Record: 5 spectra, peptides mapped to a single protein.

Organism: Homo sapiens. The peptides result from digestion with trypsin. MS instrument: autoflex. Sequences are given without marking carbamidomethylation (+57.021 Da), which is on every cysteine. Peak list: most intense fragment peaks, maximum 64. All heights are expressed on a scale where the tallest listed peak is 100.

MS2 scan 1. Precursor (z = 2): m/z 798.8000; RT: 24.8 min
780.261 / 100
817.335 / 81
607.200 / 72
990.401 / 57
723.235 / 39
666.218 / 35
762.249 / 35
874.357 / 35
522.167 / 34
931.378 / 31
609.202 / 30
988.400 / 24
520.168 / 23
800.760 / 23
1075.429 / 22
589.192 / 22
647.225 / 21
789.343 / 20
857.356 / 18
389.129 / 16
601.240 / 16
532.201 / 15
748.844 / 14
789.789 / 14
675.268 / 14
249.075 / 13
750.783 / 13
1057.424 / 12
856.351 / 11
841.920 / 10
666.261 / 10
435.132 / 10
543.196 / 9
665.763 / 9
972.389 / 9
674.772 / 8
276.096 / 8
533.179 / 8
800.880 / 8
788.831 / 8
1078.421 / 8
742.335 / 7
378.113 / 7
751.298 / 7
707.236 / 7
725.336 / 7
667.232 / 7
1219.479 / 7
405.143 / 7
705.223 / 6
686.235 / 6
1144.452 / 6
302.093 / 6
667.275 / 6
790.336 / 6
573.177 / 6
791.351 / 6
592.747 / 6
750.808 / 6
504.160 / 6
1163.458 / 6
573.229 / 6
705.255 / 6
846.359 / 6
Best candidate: M(+15.99)QEDSPLGGGSSGEDD
Chance of being right: 99%
Peak assignments:
249.075 → y2
378.113 → y3
435.132 → y4
522.167 → y5
609.202 → y6
666.218 → y7
723.235 → y8
780.261 → y9
990.401 → y11
276.096 → b2
405.143 → b3
520.168 → b4
607.200 → b5
817.335 → b7
874.357 → b8
931.378 → b9
988.400 → b10
1075.429 → b11
1219.479 → b13
504.160 → y5-18
705.223 → y8-18
762.249 → y9-18
972.389 → y11-18
589.192 → b5-18
686.235 → b6-18
856.351 → b8-18
1057.424 → b11-18
1144.452 → b12-18
789.343 → a7
846.359 → a8
789.789 → precursor-18^2
389.129 → internal SGED

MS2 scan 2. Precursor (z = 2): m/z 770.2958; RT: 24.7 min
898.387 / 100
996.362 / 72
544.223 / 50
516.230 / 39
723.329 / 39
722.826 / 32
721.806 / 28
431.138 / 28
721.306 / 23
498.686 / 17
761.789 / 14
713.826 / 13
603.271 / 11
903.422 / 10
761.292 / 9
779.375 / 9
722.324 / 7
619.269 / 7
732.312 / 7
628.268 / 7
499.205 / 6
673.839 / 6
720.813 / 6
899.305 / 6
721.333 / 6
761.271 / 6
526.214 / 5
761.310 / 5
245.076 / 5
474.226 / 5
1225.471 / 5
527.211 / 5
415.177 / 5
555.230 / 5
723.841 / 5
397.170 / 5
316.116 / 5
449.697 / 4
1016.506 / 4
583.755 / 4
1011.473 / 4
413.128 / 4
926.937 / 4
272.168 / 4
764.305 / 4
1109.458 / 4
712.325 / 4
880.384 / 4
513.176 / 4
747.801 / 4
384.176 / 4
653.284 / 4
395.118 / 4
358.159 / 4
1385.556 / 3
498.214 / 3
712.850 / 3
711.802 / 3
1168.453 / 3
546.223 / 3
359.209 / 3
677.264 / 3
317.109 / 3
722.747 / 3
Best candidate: GEEDLPS(+79.97)EEDSPR
Chance of being right: 99%
Peak assignments:
272.168 → y2
359.209 → y3
474.226 → y4
603.271 → y5
732.312 → y6
899.305 → y7
996.362 → y8
498.686 → y8^2
1109.458 → y9
555.230 → y9^2
677.264 → y11^2
316.116 → b3
431.138 → b4
544.223 → b5
898.387 → y8-98
449.697 → y8-98^2
1011.473 → y9-98
546.223 → y9-18^2
628.268 → y11-98^2
413.128 → b4-18
526.214 → b5-18
516.230 → a5
721.306 → precursor-98^2
761.292 → precursor-18^2
761.789 → precursor-17^2
245.076 → internal ED
358.159 → internal EDL
721.806 → precursor-98^2 isotope

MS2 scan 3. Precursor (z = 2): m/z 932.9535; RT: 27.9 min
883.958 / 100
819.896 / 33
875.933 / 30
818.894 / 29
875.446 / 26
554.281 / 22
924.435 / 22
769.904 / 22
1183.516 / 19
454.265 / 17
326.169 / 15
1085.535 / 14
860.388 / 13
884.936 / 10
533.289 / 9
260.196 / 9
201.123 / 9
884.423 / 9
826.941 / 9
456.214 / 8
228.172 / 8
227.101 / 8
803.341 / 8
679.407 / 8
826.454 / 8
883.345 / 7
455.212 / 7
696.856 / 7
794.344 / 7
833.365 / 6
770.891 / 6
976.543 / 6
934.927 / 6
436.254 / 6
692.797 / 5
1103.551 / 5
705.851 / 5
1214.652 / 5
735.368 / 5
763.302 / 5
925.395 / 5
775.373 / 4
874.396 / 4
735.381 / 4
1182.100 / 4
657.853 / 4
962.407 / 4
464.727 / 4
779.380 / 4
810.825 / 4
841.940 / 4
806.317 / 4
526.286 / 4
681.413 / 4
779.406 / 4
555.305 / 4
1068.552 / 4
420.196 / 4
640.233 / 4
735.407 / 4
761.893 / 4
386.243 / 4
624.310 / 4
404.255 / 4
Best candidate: DLPEVKPKS(+79.97)EEEGSLK
Chance of being right: 90%
Competing matches: DLPEVKPKSEEEGS(+79.97)LK (confidence 5%)
Peak assignments for the leading candidate:
260.196 → y2
404.255 → y4
533.289 → y5
1183.516 → y10
705.851 → y12^2
818.894 → y14^2
875.446 → y15^2
326.169 → b3
455.212 → b4
554.281 → b5
454.265 → b8^2
803.341 → b14^2
386.243 → y4-18
860.388 → y8-98
1085.535 → y10-98
696.856 → y12-18^2
769.904 → y14-98^2
826.454 → y15-98^2
976.543 → b9-98
794.344 → b14-18^2
201.123 → a2
526.286 → a5
883.958 → precursor-98^2
924.435 → precursor-17^2
227.101 → internal PE
228.172 → internal VK

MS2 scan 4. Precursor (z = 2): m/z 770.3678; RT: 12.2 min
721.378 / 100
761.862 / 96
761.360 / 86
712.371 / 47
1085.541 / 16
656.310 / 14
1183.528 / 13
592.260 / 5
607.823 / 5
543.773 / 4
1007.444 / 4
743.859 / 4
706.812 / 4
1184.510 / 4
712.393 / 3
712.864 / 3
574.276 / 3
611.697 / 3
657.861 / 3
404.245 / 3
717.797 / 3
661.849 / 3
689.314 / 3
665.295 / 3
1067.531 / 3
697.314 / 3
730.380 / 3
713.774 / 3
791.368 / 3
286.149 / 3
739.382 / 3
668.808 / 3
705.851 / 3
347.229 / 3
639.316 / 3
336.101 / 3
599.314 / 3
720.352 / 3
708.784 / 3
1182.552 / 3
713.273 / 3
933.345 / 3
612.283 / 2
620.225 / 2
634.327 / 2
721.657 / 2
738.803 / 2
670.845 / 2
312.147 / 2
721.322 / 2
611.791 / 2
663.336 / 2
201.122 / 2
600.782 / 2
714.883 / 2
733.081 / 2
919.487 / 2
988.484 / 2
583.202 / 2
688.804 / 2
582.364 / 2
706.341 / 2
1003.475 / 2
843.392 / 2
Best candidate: EVKPKS(+79.97)EEEGSLK
Chance of being right: 99%
Peak assignments:
347.229 → y3
404.245 → y4
791.368 → y7
1183.528 → y10
592.260 → y10^2
656.310 → y11^2
705.851 → y12^2
582.364 → b5
1007.444 → b8
697.314 → b12^2
988.484 → y9-98
1085.541 → y10-98
1182.552 → b11-98
688.804 → b12-17^2
201.122 → a2
721.378 → precursor-98^2
761.360 → precursor-18^2
761.862 → precursor-17^2

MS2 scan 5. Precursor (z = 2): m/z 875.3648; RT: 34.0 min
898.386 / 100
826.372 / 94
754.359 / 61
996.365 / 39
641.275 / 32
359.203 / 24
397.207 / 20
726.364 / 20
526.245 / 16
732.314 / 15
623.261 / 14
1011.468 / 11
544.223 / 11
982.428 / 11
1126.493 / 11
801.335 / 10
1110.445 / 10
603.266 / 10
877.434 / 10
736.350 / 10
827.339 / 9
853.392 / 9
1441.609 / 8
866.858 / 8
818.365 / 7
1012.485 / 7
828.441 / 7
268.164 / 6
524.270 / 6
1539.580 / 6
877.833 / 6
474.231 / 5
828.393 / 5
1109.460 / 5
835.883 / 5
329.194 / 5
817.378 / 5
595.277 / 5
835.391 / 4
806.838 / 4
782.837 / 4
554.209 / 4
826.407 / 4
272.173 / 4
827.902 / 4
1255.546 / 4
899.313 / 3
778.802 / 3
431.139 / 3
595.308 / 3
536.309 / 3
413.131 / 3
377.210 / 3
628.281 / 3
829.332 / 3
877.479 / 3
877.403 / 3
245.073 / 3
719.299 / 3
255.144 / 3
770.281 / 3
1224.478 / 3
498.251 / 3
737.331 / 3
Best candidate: PLGEEDLPS(+79.97)EEDSPR
Chance of being right: 99%
Peak assignments:
272.173 → y2
359.203 → y3
474.231 → y4
603.266 → y5
732.314 → y6
899.313 → y7
996.365 → y8
1109.460 → y9
1224.478 → y10
1539.580 → y13
268.164 → b3
397.207 → b4
526.245 → b5
641.275 → b6
754.359 → b7
255.144 → y2-17
801.335 → y7-98
898.386 → y8-98
1011.468 → y9-98
1126.493 → y10-98
1255.546 → y11-98
628.281 → y11-98^2
1441.609 → y13-98
623.261 → b6-18
736.350 → b7-18
498.251 → a5
726.364 → a7
826.372 → precursor-98^2
866.858 → precursor-17^2
431.139 → internal GEED

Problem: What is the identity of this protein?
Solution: Carbonic anhydrase 9 (CA9, Q16790).

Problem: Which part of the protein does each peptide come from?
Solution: MQEDSPLGGGSSGEDD (43-58), PLGEEDLPSEEDSPR (59-73), GEEDLPSEEDSPR (61-73), DLPEVKPKSEEEGSLK (94-109), EVKPKSEEEGSLK (97-109).

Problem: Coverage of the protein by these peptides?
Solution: 10% of the sequence (47 out of 459 residues).